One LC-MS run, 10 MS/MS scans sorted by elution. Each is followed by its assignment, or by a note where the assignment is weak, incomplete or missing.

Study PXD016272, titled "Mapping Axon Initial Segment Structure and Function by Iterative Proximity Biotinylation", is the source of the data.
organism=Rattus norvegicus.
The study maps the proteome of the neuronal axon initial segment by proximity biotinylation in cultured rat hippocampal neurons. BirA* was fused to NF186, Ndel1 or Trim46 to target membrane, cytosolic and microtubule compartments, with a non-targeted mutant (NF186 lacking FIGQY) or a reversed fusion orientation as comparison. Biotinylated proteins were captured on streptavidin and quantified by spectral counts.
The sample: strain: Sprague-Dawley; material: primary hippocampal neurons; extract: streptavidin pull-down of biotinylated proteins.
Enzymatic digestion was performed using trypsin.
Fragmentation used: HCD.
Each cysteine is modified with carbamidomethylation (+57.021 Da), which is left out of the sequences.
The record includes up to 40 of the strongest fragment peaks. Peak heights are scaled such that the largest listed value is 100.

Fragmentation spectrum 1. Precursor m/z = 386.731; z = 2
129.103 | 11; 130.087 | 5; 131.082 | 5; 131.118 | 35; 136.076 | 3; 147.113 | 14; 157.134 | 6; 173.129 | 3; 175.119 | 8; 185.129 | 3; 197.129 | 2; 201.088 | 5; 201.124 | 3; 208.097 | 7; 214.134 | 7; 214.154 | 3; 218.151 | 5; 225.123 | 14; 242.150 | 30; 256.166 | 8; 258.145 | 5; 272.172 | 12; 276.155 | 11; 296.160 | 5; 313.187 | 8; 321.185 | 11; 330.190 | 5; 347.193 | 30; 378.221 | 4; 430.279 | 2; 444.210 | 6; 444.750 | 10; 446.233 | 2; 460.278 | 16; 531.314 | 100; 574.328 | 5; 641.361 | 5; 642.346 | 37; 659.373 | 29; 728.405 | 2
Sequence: LQAIAEK - 0.99
Chemical formula: C34H61N9O11
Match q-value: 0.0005
Order taken from the database: none
Peak annotations: y1 +K 147.113; y2 +E 276.155; y3 +A 347.193; y4 +I 460.278; y5 +A 531.314; y6 +Q 659.373; y6++ 330.190; b2 +LQ 242.150; b3 +A 313.187; y1-H2O 129.103; y1-NH3 130.087; y2-H2O 258.145; y6-H2O 641.361; y6-NH3 642.346; y6-H2O++ 321.185; b2-NH3 225.123; b3-NH3 296.160; a2 214.154; prec-NH3++ 378.221; int. AI-CO 157.134; int. AI 185.129; int. AE 201.088; int. AIA 256.166

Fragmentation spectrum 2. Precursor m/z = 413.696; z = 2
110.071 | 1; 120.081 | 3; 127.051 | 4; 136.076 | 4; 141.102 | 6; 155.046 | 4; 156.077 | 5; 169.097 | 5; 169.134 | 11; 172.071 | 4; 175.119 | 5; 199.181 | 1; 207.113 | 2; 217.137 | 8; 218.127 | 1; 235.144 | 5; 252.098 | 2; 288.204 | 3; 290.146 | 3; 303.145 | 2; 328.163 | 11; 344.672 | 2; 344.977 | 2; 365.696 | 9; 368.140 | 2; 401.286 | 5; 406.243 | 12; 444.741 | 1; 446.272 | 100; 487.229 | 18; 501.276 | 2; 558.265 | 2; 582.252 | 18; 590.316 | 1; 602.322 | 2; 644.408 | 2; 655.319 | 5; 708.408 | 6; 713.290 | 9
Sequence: MLSSTCK - 0.60
Peak annotations: y5 582.252; a2 217.137

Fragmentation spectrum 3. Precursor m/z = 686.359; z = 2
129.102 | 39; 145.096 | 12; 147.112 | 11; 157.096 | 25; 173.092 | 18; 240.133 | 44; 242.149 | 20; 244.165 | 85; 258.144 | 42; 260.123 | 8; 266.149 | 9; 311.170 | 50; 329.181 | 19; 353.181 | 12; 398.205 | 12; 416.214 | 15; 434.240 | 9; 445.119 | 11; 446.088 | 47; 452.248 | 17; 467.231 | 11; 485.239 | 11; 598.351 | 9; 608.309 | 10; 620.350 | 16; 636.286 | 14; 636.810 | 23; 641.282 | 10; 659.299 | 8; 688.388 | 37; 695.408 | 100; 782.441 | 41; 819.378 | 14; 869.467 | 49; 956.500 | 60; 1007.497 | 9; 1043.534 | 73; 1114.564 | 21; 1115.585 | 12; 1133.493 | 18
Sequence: GVTASSSSPPASVPK - 0.99
Chemical formula: C58H98N16O22
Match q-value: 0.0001
Order taken from the database: G1-V2, P10-V13
Peak annotations: y1 +K 147.112; y2 +P 244.165; y6 598.351; y7 +P 695.408; y8 +S 782.441; y9 +S 869.467; y10 +S 956.500; y11 +S 1043.534; y12 +A 1114.564; y13++ +T 608.309; b2 +GV 157.096; b3 +T 258.144; b4 +A 329.181; b5 +S 416.214; b3-H2O 240.133; b4-H2O 311.170; b5-H2O 398.205; b6-H2O 485.239; b8-H2O 659.299; a2 129.102; int. TA-CO 145.096; int. TA 173.092; int. TAS 260.123; int. PPA 266.149; int. SPPA 353.181; int. PPASV 452.248

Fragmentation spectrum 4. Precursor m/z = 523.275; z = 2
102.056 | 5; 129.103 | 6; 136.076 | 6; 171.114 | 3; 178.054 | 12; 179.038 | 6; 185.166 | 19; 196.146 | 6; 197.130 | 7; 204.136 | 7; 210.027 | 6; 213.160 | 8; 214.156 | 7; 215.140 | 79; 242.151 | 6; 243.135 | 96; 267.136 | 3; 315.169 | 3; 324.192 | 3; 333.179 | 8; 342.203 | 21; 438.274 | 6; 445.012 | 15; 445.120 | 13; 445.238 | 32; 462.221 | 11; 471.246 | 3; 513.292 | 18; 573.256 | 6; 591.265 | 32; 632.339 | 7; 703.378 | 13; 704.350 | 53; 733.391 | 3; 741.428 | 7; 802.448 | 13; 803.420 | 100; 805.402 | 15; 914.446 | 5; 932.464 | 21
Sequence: LEVIEEEGK - 0.99
Chemical formula: C45H76N10O18
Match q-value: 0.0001
Order taken from the database: G8-K9
Peak annotations: y2 +GK 204.136; y3 +E 333.179; y4 +E 462.221; y5 +E 591.265; y6 +I 704.350; y7 +V 803.420; y8 +E 932.464; b2 +LE 243.135; b3 +V 342.203; y1-H2O 129.103; y3-H2O 315.169; y5-H2O 573.256; y8-H2O 914.446; b3-H2O 324.192; a2 215.140; int. VI-CO 185.166; int. VI 213.160; int. EVIE 471.246; E immonium 102.056

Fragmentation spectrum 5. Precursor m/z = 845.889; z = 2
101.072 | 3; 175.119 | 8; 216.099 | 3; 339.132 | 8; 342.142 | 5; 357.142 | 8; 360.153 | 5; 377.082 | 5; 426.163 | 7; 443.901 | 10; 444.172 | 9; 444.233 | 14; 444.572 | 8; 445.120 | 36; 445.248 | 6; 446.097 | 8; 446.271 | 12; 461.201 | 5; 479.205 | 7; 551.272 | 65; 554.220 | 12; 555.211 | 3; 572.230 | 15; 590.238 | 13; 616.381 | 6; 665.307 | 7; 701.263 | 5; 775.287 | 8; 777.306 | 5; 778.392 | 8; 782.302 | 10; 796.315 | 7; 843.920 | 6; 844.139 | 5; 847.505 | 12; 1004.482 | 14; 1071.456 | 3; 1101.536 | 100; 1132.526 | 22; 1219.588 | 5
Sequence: ETSGSQPPELCSGVSR - 0.90
Chemical formula: C67H111N21O28S
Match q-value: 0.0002
Order taken from the database: E1-Q6, P8-E9, C11-S15
Peak annotations: y1 +R 175.119; y6 665.307; y7 +L 778.392; y9 +PE 1004.482; y10 +P 1101.536; y10++ 551.272; b6 590.238; b4-H2O 357.142; b5-H2O 444.172; b6-H2O 572.230; int. SQ 216.099; int. SGSQ 360.153; Q immonium 101.072

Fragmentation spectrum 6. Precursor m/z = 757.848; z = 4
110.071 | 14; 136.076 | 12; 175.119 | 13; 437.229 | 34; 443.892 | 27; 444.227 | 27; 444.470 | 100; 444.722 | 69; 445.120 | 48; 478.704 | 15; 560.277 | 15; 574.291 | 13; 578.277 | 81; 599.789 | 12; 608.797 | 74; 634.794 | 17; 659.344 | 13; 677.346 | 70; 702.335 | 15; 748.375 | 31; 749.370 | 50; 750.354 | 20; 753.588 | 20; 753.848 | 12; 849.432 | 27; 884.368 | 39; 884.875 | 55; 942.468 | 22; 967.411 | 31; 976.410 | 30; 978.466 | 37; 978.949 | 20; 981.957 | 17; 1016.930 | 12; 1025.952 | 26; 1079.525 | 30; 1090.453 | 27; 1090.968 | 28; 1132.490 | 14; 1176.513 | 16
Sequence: KDEGEGAEASVGAGDHQEPSVETAVGESASK - 0.90
Chemical formula: C122H194N36O54
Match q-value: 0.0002
Order taken from the database: D2-E18, P19-S20, G26-K31
Peak annotations: y6 578.277; y7 +V 677.346; y8 +A 748.375; y9 +T 849.432; y10 +E 978.466; y30+++ 967.411; b18++ 884.368; b20++ +PS 976.410; b21++ +V 1025.952; b22++ +E 1090.453; b24++ +TA 1176.513; y6-H2O 560.277; y7-H2O 659.344; b10-H2O++ 478.704; b21-H2O++ 1016.930; b23-NH3++ 1132.490; prec-NH3++++ 753.588; H immonium 110.071; b18++ M+1 884.875

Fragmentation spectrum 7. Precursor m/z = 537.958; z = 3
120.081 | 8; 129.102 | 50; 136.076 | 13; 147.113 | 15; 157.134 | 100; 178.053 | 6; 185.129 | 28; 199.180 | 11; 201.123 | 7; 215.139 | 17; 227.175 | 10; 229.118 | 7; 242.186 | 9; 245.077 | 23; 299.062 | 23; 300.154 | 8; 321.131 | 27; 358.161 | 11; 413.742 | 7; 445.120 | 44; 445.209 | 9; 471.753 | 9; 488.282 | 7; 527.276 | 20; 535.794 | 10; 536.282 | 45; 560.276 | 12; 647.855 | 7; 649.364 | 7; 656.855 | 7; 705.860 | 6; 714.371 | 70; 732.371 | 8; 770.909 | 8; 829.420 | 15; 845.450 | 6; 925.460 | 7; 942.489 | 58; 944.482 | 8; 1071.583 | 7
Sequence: ALDEIKPLEDLNNK - 0.99
Chemical formula: C70H118N18O25
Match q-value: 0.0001
Order taken from the database: E4-I5, P7-D10, L11-N13
Peak annotations: y1 +K 147.113; y4 +LNN 488.282; y8 942.489; y8++ 471.753; y9++ +K 535.794; y11++ +EI 656.855; y12++ +D 714.371; y13++ +L 770.909; b2 +AL 185.129; b3 +D 300.154; y1-H2O 129.102; y6-NH3++ 358.161; y8-NH3 925.460; y9-NH3++ 527.276; y11-H2O++ 647.855; y12-NH3++ 705.860; a2 157.134; int. LD-CO 201.123; int. LD 229.118; int. IK 242.186; int. DE 245.077

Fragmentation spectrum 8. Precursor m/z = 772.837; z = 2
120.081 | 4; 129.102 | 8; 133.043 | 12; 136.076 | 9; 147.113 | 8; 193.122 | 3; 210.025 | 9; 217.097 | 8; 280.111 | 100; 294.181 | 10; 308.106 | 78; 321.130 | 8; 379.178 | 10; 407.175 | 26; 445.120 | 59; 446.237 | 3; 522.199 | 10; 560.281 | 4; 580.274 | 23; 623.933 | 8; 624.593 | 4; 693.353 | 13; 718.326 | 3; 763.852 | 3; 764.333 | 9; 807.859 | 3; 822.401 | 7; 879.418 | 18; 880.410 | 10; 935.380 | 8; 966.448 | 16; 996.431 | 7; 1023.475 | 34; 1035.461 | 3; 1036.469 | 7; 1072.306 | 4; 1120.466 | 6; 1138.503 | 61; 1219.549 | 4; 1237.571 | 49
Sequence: CFVDGSGEIGNDFK - 0.99
Chemical formula: C66H97N17O24S
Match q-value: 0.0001
Order taken from the database: C1-F2, G10-D12
Peak annotations: y1 +K 147.113; y2 +F 294.181; y5 +GND 580.274; y6 +I 693.353; y7 +E 822.401; y8 +G 879.418; y9 +S 966.448; y10 +G 1023.475; y11 +D 1138.503; y12 +V 1237.571; b2 +CF 308.106; b3 +V 407.175; b4 +D 522.199; y1-H2O 129.102; y12-H2O 1219.549; a1 133.043; a2 280.111; a3 379.178; prec-NH3++ 764.333; F immonium 120.081

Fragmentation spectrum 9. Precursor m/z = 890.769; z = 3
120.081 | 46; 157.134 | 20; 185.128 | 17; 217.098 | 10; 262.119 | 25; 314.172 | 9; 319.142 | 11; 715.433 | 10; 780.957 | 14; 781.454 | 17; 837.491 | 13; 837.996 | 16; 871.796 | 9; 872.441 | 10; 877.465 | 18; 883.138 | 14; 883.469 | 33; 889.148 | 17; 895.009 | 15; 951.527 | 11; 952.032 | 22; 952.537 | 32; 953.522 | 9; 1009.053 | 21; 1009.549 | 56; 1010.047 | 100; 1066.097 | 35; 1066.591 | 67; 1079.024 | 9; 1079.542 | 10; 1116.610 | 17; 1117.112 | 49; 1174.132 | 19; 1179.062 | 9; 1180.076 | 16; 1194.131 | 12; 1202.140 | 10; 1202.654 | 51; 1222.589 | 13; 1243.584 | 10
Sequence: ALEAELDAQHLSETFDNIDNLSPK - 0.60
Peak annotations: y19++ 1079.024; y21++ +AE 1179.062; y22++ +E 1243.584; b2 +AL 185.128; b3 +E 314.172; a2 157.134; F immonium 120.081

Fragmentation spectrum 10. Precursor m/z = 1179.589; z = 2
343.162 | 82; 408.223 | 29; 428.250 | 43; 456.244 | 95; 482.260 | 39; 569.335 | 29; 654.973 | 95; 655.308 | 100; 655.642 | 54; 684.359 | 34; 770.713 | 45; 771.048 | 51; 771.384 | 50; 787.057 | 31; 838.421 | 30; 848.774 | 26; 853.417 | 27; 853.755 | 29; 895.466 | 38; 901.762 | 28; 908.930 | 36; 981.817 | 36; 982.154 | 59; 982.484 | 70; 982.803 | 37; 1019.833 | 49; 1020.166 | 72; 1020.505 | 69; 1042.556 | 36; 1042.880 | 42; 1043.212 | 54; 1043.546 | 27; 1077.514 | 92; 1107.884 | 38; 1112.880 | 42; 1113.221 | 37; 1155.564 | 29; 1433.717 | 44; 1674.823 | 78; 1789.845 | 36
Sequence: IDNLIDPGSPFLEFSQFAGYK - 0.90
Chemical formula: C111H160N24O33
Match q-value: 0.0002
Order taken from the database: I1-N3, P7-S9, P10-K21
Peak annotations: y12 1433.717; y15 +PGS 1674.823; y16 +D 1789.845; b3 +IDN 343.162; b4 +L 456.244; b5 +I 569.335; b6 +D 684.359; a4 428.250